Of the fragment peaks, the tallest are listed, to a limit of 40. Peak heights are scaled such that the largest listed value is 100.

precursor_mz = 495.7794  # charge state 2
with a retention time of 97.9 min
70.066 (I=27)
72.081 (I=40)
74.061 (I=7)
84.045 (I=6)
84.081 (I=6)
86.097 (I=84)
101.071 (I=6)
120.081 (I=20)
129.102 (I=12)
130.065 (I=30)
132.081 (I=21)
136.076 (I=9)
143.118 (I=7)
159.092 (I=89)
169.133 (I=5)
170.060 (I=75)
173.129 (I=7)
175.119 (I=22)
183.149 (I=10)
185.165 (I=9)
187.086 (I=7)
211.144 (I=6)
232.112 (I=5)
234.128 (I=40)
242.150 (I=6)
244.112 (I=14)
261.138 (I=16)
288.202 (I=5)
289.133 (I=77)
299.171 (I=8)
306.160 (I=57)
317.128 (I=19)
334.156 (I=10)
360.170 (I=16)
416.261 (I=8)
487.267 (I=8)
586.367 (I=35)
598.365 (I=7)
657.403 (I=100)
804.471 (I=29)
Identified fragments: 175.119 = y1 | 288.202 = y2 | 416.261 = y3 | 586.367 = y5 | 657.403 = y6 | 804.471 = y7 | 334.156 = b2 | 306.160 = a2 | 487.267 = precursor-17^2 | 242.150 = internal-LQ | 299.171 = internal-GLQ | 84.045 = immonium Q-17 | 86.097 = immonium L/I | 101.071 = immonium Q | 120.081 = immonium F | 159.092 = immonium W
Assignment: WFAGLQIR
Conf.: 0.99
Modifications: none
Elemental formula: C48H71N13O10
Monoisotopic mass: 989.5447 Da
Precursor mass error: -0.4 ppm
Intensity explained: 51%
Precursor neutral mass: 989.544 Da
Stretches of unproven order: G4-L5

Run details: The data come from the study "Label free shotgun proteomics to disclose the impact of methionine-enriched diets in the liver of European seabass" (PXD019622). Sample organism: Dicentrarchus labrax. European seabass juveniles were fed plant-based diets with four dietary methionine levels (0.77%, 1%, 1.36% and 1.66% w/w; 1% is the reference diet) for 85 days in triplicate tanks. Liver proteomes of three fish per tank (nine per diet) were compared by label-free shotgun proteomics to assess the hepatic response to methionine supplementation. Sample details: material: liver; time: 85 days of feeding. For digestion, trypsin was used. The spectra were recorded on Q Exactive.